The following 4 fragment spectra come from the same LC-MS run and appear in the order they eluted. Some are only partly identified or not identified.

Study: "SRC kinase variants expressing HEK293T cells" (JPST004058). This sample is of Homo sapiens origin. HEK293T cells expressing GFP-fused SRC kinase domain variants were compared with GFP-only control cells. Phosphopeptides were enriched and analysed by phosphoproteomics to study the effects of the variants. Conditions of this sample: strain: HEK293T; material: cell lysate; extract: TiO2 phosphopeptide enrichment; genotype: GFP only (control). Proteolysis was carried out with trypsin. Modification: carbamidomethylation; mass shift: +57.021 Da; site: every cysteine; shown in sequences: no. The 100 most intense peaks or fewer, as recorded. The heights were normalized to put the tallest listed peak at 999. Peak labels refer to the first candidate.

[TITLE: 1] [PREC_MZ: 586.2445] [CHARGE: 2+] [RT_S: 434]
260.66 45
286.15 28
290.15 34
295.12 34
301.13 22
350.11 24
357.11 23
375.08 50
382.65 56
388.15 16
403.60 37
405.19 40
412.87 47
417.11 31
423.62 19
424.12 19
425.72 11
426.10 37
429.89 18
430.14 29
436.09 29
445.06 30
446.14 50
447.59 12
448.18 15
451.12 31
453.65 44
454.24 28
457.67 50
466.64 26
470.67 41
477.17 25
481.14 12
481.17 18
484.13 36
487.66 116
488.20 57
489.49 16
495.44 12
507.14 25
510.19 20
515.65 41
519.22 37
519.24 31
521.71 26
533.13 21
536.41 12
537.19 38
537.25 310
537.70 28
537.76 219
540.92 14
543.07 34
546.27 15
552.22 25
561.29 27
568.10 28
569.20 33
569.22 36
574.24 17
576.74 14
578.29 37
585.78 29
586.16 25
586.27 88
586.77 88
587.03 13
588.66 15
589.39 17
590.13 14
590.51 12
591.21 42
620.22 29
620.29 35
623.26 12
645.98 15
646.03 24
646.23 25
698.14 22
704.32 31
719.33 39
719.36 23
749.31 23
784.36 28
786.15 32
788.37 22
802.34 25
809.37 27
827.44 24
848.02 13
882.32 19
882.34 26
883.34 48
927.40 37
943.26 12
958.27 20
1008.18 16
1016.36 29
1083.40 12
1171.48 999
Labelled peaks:
y_2 +DR 290.15
y_7 719.33
b_2 +RE 286.15
b_4 +S[Phospho]V 552.22
b_5 +A 623.26
b_8 +SGD 882.34
y_3-17 388.15
y_8-98 788.37
b_8-98 784.36
precursor-98^2 537.25
precursor 1171.48
precursor-98^2 iso1 537.76
Ranked matches:
1. RES[Phospho]VASGDDR: 0.90
Chemical formula: C41H71N16O22P; Error: +6.7 ppm; Protein's organism: Homo sapiens

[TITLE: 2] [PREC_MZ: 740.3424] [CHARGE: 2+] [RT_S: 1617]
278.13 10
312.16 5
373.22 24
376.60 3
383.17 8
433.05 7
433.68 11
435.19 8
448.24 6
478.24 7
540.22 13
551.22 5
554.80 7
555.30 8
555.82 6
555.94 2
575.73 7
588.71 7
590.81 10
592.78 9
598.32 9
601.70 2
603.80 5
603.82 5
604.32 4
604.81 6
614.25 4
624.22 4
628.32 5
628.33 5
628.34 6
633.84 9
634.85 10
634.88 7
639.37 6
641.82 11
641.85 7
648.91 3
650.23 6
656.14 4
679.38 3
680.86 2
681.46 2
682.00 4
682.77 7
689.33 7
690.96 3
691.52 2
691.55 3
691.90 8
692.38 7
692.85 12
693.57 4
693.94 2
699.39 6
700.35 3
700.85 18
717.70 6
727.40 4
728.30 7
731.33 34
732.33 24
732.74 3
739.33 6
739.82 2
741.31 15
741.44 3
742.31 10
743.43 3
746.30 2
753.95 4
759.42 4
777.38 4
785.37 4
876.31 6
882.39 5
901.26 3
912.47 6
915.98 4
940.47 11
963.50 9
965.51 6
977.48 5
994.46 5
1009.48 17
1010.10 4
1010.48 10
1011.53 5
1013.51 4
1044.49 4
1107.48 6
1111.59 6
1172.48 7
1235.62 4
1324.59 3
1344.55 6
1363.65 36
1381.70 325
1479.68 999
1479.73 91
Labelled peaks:
y_3 +PTR 373.22
y_4 +S[Phospho] 540.22
y_6 +RW 882.39
y_9^2 +PIN 603.80
b_8 940.47
b_9 +S[Phospho] 1107.48
y_5-98 628.32
y_8-98 1011.53
y_9-98^2 554.80
y_10-98^2 598.32
y_11-98^2 633.84
b_9-98 1009.48
a_8 912.47
precursor-18^2 731.33
precursor 1479.68
y_9-98^2 iso1 555.30
b_9-98 iso1 1010.48
Ranked matches:
1. DASPINRWS[Phospho]PTR: 0.60

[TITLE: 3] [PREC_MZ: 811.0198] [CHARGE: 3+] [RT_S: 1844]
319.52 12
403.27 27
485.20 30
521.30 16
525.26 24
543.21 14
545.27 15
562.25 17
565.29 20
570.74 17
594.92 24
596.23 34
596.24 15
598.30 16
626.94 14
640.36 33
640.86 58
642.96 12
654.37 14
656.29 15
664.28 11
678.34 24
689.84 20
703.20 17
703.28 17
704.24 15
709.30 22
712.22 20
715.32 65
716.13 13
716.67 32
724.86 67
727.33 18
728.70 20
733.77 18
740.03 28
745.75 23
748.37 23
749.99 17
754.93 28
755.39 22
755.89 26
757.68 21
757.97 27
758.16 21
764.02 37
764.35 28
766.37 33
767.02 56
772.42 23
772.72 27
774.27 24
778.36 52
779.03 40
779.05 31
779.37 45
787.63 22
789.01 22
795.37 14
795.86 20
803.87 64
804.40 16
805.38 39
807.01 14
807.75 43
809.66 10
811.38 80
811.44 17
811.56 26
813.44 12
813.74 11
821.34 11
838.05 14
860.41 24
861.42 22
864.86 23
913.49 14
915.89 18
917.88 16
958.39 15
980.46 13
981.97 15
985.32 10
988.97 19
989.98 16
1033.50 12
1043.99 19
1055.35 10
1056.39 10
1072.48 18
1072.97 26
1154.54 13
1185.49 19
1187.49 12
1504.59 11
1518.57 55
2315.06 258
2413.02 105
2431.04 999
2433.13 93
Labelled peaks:
y_5 545.27
y_9 913.49
y_12^2 +PRL 640.36
y_14^2 +CS[Phospho] 803.87
y_15^2 +I 860.41
y_17^2 +QE 988.97
y_18^2 +S[Phospho] 1072.48
b_6 712.22
b_8 +IC 985.32
b_12 1518.57
b_14^2 +PI 864.86
y_6-18 598.30
y_14-17^2 795.37
y_17-17^2 980.46
b_5-98 485.20
b_7-98 727.33
precursor-98^3 778.36
precursor 2431.04
Ranked matches:
1. ADTS[Phospho]QEICS[Phospho]PRLPISASHSSK: 0.80
2. ADT[Phospho]SQEICS[Phospho]PRLPISASHSSK: 0.10
Protein's organism: Homo sapiens

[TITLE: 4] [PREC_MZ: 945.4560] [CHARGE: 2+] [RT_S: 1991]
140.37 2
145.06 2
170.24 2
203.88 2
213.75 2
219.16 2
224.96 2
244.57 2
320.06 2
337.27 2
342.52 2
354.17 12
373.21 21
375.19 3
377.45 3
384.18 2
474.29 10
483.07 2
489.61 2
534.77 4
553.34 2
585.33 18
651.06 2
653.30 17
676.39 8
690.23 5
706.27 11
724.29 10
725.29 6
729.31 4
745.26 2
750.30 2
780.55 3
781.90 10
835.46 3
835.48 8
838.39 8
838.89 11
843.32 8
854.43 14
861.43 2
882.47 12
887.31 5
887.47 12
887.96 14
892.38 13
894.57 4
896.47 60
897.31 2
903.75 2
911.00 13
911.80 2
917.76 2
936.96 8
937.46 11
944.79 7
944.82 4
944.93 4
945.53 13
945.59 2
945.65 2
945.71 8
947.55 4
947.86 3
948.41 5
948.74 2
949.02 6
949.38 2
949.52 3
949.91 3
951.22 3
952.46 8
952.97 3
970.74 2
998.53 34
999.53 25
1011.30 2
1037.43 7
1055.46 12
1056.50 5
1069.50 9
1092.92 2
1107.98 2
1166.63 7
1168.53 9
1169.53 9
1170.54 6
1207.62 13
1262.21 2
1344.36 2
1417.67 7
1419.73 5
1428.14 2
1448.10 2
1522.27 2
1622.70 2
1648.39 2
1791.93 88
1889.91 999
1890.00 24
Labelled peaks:
y_3 +PEK 373.21
y_6 +PSS[Phospho] 724.29
y_8 +PA 892.38
y_9 +Y 1055.46
y_10 +L 1168.53
y_11^2 +H 653.30
y_14^2 +IQE 838.39
b_5 585.33
b_7 +HL 835.46
b_8 +Y 998.53
b_10 +PA 1166.63
y_6-18 706.27
y_9-18 1037.43
y_11-98 1207.62
b_13-98 1419.73
precursor-98^2 896.47
precursor-17^2 936.96
precursor 1889.91
y_6 iso1 725.29
y_14^2 iso1 838.89
precursor-17^2 iso1 937.46
b_8 iso1 999.53
y_10 iso1 1169.53
y_10 iso2 1170.54
Ranked matches:
1. LTIQEHLYPAPSS[Phospho]PEK: 0.75
2. LTIQEHLYPAPS[Phospho]SPEK: 0.15
Protein's organism: Homo sapiens